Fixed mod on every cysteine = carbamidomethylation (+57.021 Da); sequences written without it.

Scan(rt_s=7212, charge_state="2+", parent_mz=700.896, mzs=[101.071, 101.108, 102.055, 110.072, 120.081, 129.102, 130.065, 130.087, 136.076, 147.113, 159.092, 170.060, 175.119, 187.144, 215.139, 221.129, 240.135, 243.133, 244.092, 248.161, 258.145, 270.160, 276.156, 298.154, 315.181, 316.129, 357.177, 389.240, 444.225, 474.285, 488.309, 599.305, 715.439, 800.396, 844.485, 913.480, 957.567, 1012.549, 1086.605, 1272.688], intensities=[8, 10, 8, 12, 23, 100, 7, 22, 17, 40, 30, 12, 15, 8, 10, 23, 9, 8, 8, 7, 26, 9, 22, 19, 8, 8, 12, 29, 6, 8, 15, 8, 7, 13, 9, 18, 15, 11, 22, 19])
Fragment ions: [(147.113, "y1 +K"), (276.156, "y2 +E"), (389.240, "y3 +L"), (488.309, "y4 +V"), (715.439, "y6 +NI"), (844.485, "y7 +E"), (957.567, "y8 +L"), (1086.605, "y9 +E"), (1272.688, "y10 +W"), (315.181, "b2 +KW"), (444.225, "b3 +E"), (800.396, "b6 +LEN"), (913.480, "b7 +I"), (1012.549, "b8 +V"), (129.102, "y1-H2O"), (130.087, "y1-NH3"), (258.145, "y2-H2O"), (298.154, "b2-NH3"), (101.108, "a1"), (215.139, "int EL-CO"), (243.133, "int EL"), (244.092, "int EN"), (316.129, "int WE"), (357.177, "int LEN"), (102.055, "imm. E"), (159.092, "imm. W")]
Assignment: KWELENIVLEK
Reliability: 0.99
Other possibilities: n/a
Elemental formula: C65H105N15O19 | Cleavages seen: 10 of 10 | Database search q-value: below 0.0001 | Protein match: Disks large homolog 1 (dlg-1, G5ECY0) | Position in protein: 197-207 | Precursor neutral mass: 1399.777 Da | Residues the ladder does not order: none

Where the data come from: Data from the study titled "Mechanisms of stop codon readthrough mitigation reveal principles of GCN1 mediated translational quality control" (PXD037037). The study covers Caenorhabditis elegans and Homo sapiens. The protein sample was treated with trypsin for digestion. Fragment spectra were generated by HCD and measured on Q Exactive HF.